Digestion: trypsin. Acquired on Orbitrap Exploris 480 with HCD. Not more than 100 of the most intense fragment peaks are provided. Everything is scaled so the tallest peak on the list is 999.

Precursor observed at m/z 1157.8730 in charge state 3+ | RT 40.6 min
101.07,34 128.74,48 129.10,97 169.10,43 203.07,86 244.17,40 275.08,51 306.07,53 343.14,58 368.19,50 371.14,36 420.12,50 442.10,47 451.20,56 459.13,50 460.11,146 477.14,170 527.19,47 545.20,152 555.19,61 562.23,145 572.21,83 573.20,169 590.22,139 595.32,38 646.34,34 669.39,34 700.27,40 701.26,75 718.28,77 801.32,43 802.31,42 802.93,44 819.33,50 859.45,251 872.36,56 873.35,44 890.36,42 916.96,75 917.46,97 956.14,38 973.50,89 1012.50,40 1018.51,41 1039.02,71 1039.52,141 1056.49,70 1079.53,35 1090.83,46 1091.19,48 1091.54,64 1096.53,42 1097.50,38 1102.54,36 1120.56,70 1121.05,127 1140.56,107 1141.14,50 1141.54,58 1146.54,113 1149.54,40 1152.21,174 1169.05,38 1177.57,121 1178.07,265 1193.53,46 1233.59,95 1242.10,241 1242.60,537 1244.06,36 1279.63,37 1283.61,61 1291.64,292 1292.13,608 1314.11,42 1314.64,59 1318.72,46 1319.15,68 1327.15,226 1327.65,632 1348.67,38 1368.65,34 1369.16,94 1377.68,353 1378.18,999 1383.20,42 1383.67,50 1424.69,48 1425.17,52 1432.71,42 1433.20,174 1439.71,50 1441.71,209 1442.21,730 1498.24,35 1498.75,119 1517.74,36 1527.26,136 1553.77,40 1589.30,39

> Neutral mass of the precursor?
With 1.00728 as the proton mass, (m/z − 1.00728) × 3 = 3470.597 Da.

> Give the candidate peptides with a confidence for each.
SDCNGLQTAVENYMLDNGRVPVAWSSREMTK, probability 99%

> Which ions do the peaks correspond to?
1378.18 y24²⁺+i, 1327.65 y23²⁺+i, 1242.60 y21²⁺+i, 1377.68 y24²⁺, 1291.64 y11, 1178.07 y20²⁺+i, 859.45 y15²⁺, 1242.10 y21²⁺, 1327.15 y23²⁺, 1441.71 y25²⁺, 1152.21 precursor-NH3³⁺, 1433.20 y25-NH3²⁺, 477.14 b5, 573.20 b6-NH3, 460.11 b5-NH3, 562.23 a6, 1039.52 y18²⁺+i, 590.22 b6, 1121.05 y19²⁺+i, 1177.57 y20²⁺, 1498.75 y26²⁺+i, 129.10 y1-H2O, 917.46 y16²⁺+i, 1233.59 y21-NH3²⁺, 1369.16 y24-NH3²⁺, 973.50 y17²⁺, 203.07 b2, 572.21 b6-H2O, 718.28 b7, 701.26 b7-NH3, 916.96 y16²⁺, 1039.02 y18²⁺, 1120.56 y19²⁺, 872.36 b9-H2O, 306.07 b3, 275.08 int CNG, 819.33 b8, 420.12 b4, 459.13 b5-H2O, 873.35 b9-NH3, 801.32 b8-H2O, 1432.71 y25-H2O²⁺, 890.36 b9, 802.31 b8-NH3, 700.27 b7-H2O, 1169.05 y20-NH3²⁺, 1517.74 y27-H2O²⁺, 1498.24 y26²⁺, 646.34 y11²⁺, 101.07 immonium Q, 1368.65 y24-H2O²⁺

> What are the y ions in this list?
y11, y15, y16, y17, y18, y19, y20, y21, y23, y24, y25 and y26.

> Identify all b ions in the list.
b2, b3, b4, b5, b6, b7, b8 and b9.

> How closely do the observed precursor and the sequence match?
Calculated m/z 1157.8745 implies an error of -1.3 ppm.

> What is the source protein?
Prepilin-type N-terminal cleavage/methylation domain-containing protein (Amuc_0745, B2UQ46), residues 50 to 80.